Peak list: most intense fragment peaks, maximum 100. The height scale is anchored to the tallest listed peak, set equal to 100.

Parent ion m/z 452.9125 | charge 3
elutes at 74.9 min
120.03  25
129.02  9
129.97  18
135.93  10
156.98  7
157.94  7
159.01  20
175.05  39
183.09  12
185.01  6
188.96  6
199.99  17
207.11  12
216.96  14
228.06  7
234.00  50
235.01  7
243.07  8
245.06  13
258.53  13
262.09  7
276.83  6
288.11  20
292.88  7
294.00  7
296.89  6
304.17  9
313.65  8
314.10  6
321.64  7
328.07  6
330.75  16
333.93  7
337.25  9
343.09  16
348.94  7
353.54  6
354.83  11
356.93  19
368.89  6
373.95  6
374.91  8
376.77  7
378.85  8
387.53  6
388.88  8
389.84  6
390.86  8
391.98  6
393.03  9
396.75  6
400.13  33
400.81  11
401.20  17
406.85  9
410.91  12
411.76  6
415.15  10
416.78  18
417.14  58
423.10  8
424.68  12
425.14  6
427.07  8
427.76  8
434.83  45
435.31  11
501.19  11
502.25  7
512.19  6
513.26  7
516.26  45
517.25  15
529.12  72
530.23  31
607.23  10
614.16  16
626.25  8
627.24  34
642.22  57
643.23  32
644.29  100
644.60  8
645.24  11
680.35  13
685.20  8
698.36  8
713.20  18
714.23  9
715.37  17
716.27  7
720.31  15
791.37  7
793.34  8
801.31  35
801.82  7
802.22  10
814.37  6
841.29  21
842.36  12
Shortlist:
#1 RNEELAQVLER (high)
Molecular formula: C56H97N19O20
Mass error: -0.0 ppm
Cleavages seen: 8 of 10
Protein match: Hypothetical outer membrane protein (H16_A2046, Q0KA25)
Position in protein: 122-132
Peak labels: 129.02 [a1], 156.98 [y1-H2O], 175.05 [y1], 243.07 [a2], 258.53 [y4 2+], 304.17 [y2], 321.64 [b5 2+], 400.13 [b3], 415.15 [y7 2+], 417.14 [y3], 501.19 [a4], 516.26 [y4], 517.25 [y4 isotope], 529.12 [b4], 530.23 [b4 isotope], 626.25 [y5-H2O], 642.22 [b5], 643.23 [b5 isotope], 644.29 [y5], 713.20 [b6], 714.23 [b6 isotope], 715.37 [y6], 716.27 [y6 isotope], 841.29 [b7], 842.36 [b7 isotope]

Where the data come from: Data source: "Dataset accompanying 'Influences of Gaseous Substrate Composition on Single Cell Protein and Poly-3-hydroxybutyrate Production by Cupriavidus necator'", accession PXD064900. The sample comes from Cupriavidus necator H16. Conditions of this sample: strain: H16 (ATCC 17699); material: cell pellet; medium: defined minimal medium DSM 55 modified. The proteins underwent trypsin digestion. MS used: Orbitrap Fusion Lumos. Fragment m/z values are accurate only to about 0.5.